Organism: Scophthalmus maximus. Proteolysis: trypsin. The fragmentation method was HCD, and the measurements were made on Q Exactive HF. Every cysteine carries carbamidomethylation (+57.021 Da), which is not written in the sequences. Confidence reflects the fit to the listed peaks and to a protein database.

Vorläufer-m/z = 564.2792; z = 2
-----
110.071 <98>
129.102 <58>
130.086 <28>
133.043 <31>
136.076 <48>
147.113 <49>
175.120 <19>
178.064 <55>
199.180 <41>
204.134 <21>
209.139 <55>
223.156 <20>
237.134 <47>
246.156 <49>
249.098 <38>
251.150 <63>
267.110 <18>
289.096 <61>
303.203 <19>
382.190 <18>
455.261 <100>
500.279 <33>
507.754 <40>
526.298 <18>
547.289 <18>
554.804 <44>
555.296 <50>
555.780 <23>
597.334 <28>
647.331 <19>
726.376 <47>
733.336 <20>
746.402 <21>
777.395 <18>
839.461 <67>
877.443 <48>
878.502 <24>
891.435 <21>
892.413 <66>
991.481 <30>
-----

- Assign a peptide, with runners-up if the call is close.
  #1 CQLEAAPGPGK, 0.99

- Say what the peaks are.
  y1-H2O at 129.102, y1-NH3 at 130.086, a1 at 133.043, y1 at 147.113, y2 at 204.134, b2 at 289.096, y5 at 455.261, y6 at 526.298, y7 at 597.334, y8 at 726.376, y9 at 839.461

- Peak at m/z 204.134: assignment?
  The peak at m/z 204.134 is the ion y2, which here means the last 2 residues (GK), charge 1+.

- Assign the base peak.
  Peak m/z 455.261 -> y5: the last 5 residues (PGPGK), charge 1+.

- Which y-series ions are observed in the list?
  y1, y2, y5, y6, y7, y8 and y9.